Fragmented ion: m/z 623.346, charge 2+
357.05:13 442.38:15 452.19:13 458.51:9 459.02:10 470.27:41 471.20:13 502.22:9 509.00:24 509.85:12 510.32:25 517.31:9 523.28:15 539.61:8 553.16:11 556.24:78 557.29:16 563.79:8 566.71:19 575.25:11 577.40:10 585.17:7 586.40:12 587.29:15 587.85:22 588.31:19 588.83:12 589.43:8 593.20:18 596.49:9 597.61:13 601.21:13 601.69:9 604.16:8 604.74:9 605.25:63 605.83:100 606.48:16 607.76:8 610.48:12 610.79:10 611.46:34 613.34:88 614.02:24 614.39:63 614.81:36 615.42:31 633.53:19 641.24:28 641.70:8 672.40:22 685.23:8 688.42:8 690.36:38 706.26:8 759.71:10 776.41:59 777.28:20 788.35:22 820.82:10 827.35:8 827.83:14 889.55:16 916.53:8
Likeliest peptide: SGVLLYGPPGTGK - very strong, 99%
Chemical formula: C57H92N14O17; Calculated mass: 1244.6765 Da; Intensity explained: 32%; Bonds covered: 4 of 12; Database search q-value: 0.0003; Measured neutral mass: 1244.677 Da
Fragment ions:
ion	m/z
b5	470.27
b5 isotope	471.20
y6	556.24
y6 isotope	557.29
y7	613.34
parent-18^2	614.81
b7-18	672.40
b7	690.36
y8	776.41
y8 isotope	777.28
y9	889.55

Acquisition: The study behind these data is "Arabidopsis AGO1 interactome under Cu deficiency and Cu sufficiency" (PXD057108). The biological material was derived from Arabidopsis thaliana. The sample: strain: Col-0; material: seedlings; time: 12 days growth; extract: Strep-Tactin affinity purification of TST-AGO1 complexes. The proteins were cleaved with trypsin. Fragmentation was carried out by CID, with Orbitrap Fusion as the instrument. Expect fragment mass errors of up to 0.5 m/z.